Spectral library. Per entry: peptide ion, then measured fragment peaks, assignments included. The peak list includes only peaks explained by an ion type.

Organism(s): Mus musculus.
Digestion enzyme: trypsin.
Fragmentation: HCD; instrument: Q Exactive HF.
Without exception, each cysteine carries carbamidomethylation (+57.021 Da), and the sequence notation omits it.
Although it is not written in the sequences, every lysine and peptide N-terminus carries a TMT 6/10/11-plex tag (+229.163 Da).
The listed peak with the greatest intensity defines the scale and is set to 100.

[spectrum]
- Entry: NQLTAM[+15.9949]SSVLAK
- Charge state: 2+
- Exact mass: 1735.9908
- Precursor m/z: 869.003
230.170, 100 "whole tag" | 316.218, 5 "a1+" | 344.212, 34 "b1+" | 376.275, 45 "y1+" | 444.277, 30 "a2+"
447.312, 31 "y2+" | 472.272, 60 "b2+" | 557.359, 5 "a3+" | 560.397, 35 "y3+" | 585.356, 28 "b3+"
658.409, 5 "a4+" | 686.405, 32 "b4+" | 746.497, 11 "y5+" | 757.441, 20 "b5+" | 833.528, 9 "y6+"
837.003, 10 "precursor-CH4SO++" | 840.475, 7 "b6-CH4SO+"
Certainty: 99%

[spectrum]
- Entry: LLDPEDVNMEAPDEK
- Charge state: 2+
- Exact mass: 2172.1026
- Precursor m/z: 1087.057
230.170, 100 "whole tag" | 315.259, 11 "a1+" | 343.254, 29 "b1+" | 376.276, 22 "y1+" | 456.338, 11 "b2+"
505.318, 28 "y2+" | 571.366, 72 "b3+" | 717.398, 19 "y4+" | 788.431, 8 "y5+" | 912.491, 7 "b6+"
Certainty: 99%

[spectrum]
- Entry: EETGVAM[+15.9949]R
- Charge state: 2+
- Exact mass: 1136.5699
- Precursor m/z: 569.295
157.108, 5 "y1-H2O+" | 158.093, 40 "y1-NH3+" | 175.119, 100 "y1+" | 230.171, 73 "whole tag" | 258.145, 4 "internal-TGV"
258.157, 7 "y2-CH4SO+" | 331.218, 25 "a1+" | 359.212, 31 "b1+" | 460.261, 15 "a2+" | 485.284, 18 "y5-CH4SO+"
488.255, 28 "b2+" | 537.294, 50 "precursor-CH4SO++" | 561.308, 6 "a3+" | 586.332, 31 "y6-CH4SO+" | 589.303, 13 "b3+"
646.326, 67 "b4+" | 715.374, 20 "y7-CH4SO+" | 717.399, 58 "a5+" | 745.395, 60 "b5+" | 816.431, 29 "b6+"
Certainty: 99%